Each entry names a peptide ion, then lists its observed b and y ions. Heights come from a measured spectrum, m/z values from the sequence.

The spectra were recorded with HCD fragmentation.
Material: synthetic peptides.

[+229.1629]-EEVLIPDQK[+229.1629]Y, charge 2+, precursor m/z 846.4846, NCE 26
359.213 7 b1
488.255 14 b2
539.339 4 y2
587.324 20 b3
667.398 38 y3
700.408 41 b4
755.948 17 b9^2
782.425 2 y4
813.492 82 b5
879.477 100 y5
992.561 15 y6
1025.572 26 b7
1105.646 12 y7
1153.630 1 b8
1204.714 7 y8
1333.756 5 y9

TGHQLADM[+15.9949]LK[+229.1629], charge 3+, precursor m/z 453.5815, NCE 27
159.076 1 b2
245.184 2 y2^2
296.135 6 b3
318.701 9 y3^2
362.175 16 b7^2
376.215 4 y4^2
376.276 100 y1
424.194 8 b4
435.692 16 b8^2
489.360 53 y2
537.278 11 b5
608.315 10 b6
636.395 3 y3
723.342 20 b7
751.422 3 y4
870.377 13 b8

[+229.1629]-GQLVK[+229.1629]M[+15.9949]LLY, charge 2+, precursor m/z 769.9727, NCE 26
287.192 3 b1
415.250 5 b2
492.834 6 b5^2
528.334 6 b3
566.352 11 b6^2
622.894 33 b7^2
627.403 8 b4
679.436 100 b8^2
912.543 7 y5
984.661 2 b5
1011.611 4 y6
1124.695 3 y7